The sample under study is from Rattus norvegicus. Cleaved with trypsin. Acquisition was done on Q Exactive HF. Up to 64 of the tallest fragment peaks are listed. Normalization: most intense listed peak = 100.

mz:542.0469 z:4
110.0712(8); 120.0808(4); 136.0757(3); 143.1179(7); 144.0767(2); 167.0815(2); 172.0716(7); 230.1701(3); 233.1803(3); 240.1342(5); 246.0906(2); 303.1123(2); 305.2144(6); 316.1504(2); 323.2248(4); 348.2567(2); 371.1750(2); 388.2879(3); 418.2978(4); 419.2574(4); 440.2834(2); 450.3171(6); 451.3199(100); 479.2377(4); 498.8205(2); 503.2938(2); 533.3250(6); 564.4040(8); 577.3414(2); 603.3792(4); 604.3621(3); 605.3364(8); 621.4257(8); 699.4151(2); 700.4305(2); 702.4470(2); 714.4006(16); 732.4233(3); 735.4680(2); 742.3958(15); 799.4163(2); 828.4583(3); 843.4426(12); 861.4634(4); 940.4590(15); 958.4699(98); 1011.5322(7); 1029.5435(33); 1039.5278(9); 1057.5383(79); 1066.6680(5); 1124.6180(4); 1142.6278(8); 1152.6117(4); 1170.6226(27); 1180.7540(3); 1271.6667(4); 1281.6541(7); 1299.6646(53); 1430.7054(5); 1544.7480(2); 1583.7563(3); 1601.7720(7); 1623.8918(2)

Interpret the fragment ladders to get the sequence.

With m/z 542.0469 and charge 4+, the precursor has a neutral mass of 2164.158 Da.

We read the y series from the C-terminus, starting from water plus a proton (19.018):
y1 451.3199: +432.3021 = K(+304.21)
y2 564.4040: +113.0841 = L/I
y3 621.4257: +57.0217 = G
y4 735.4680: +114.0423 = N
Step from the last y ion to MH+: 1429.70 = a gap of unknown composition

We read the b series from the N-terminus, starting from a proton (1.007):
b1 419.2574: +418.2501 = N with the terminal +304.21
b2 605.3364: +186.0790 = W
b3 742.3958: +137.0594 = H
b4 843.4426: +101.0468 = T
b5 958.4699: +115.0273 = D
b6 1057.5383: +99.0684 = V
b7 1170.6226: +113.0843 = L/I
b8 1299.6646: +129.0420 = E
b9 1430.7054: +131.0408 = M
b10 1544.7480: +114.0426 = N
b11 1601.7720: +57.0240 = G
(MH+ - H2O) less the final b ion: 545.38 = a gap consistent with K(+304.21) + L/I

The peptide that matches is [TMTpro]-NWHTDVIEMNGIK[TMTpro], with a calculated mass of 2164.160 Da. Note that the steps do not separate L from I.

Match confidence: near certain, 99%
What each peak is:
y1: 451.3199
y2: 564.4040
y3: 621.4257
y4: 735.4680
b1: 419.2574
b2: 605.3364
b3: 742.3958
b4: 843.4426
b5: 958.4699
b6: 1057.5383
b7: 1170.6226
b8: 1299.6646
b9: 1430.7054
b10: 1544.7480
b11: 1601.7720
b5-H2O: 940.4590
b6-H2O: 1039.5278
b7-H2O: 1152.6117
b8-H2O: 1281.6541
b11-H2O: 1583.7563
a2: 577.3414
a3: 714.4006
a6: 1029.5435
a7: 1142.6278
a8: 1271.6667
int. NG-CO: 144.0767
int. NG: 172.0716
int. MN: 246.0906
int. MNG: 303.1123
int. TDV: 316.1504
imm(H): 110.0712
intact tag: 305.2144